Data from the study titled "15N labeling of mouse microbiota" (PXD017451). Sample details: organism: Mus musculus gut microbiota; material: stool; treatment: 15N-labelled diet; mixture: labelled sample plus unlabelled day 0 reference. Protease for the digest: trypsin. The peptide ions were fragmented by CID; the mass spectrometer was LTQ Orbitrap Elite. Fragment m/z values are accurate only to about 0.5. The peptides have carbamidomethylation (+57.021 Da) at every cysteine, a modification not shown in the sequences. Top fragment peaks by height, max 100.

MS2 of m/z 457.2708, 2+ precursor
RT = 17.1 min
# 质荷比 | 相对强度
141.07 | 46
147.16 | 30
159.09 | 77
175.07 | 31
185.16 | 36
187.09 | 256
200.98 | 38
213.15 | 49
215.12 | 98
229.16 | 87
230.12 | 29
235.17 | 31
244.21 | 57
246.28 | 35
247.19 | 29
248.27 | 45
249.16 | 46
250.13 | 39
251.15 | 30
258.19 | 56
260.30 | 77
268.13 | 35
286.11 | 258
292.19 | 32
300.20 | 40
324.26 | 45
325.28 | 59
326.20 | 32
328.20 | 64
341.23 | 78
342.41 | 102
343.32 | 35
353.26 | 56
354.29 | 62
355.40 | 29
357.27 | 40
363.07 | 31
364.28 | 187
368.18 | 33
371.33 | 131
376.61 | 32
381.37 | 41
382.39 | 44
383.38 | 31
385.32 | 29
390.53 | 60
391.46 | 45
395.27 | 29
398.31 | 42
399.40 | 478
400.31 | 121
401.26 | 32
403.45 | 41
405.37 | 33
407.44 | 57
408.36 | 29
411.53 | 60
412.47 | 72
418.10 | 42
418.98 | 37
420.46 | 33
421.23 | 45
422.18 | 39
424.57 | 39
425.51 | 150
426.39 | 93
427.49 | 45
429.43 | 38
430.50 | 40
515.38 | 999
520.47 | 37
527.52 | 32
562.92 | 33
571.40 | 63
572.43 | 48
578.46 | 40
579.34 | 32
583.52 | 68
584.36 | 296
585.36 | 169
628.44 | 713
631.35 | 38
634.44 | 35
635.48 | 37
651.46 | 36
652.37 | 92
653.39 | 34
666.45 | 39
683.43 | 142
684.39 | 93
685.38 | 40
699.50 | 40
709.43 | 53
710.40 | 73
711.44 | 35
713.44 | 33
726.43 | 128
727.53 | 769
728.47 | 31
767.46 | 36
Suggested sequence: GEVLPVATK (very high, 99%)
PTMs: none
Calculated mass: 912.5280 Da
Precursor mass error: -1.1 ppm
Residues whose order the peaks leave open: G1-E2, P5-A7
Fragment ions:
147.16,y1
248.27,y2
515.38,y5
628.44,y6
727.53,y7
364.28,y7^2
187.09,b2
286.11,b3
399.40,b4
666.45,b7
767.46,b8
268.13,b3-18
159.09,a2
728.47,y7+i